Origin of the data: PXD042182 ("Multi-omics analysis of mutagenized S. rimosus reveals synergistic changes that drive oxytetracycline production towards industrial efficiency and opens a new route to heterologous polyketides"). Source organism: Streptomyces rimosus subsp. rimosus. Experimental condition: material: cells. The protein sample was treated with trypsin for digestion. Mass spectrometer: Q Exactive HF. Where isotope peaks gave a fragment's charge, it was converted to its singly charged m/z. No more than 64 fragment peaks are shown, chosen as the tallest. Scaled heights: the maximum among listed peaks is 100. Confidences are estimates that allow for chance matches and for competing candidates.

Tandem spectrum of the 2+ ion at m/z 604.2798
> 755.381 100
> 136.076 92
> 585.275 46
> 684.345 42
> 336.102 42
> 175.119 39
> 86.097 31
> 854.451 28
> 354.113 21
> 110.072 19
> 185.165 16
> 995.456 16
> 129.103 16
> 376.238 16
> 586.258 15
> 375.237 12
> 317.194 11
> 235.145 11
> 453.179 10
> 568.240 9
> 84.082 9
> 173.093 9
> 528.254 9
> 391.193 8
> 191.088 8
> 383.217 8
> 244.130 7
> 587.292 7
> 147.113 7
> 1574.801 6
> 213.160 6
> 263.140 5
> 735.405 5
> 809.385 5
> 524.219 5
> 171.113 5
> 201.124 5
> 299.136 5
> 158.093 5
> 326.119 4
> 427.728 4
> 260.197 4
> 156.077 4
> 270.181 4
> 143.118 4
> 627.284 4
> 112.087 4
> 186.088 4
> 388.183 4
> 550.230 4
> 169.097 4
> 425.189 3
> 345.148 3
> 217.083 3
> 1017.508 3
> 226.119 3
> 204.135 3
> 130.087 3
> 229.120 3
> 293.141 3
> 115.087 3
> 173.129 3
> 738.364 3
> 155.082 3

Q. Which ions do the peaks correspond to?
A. H immonium 110.072 | R-NH3 immonium 112.087 | Y immonium 136.076 | VA-CO internal 143.118 | y1-NH3 158.093 | VA internal 171.113 | y1 175.119 | SE internal 217.083 | YV-CO internal 235.145 | YV internal 263.140 | VAV internal 270.181 | y5²⁺ 293.141 | a3 326.119 | b3-H2O 336.102 | b3 354.113 | y3 391.193 | a4 425.189 | y8²⁺ 427.728 | b4 453.179 | b5 524.219 | y4 528.254 | y5 585.275 | y6 684.345 | y7 755.381 | y8 854.451 | y9 1017.508

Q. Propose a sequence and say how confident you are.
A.
#1 CSYVAVGHSER: 99%

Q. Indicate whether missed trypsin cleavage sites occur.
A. None were missed.

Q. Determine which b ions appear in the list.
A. b3, b4 and b5.

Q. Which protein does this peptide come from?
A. Triosephosphate isomerase (tpiA2, A0ABY3ZA78), residues 94 to 104.

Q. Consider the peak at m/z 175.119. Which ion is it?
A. The ion observed at m/z 175.119 is y1. It represents the last residue (R), charge 1+.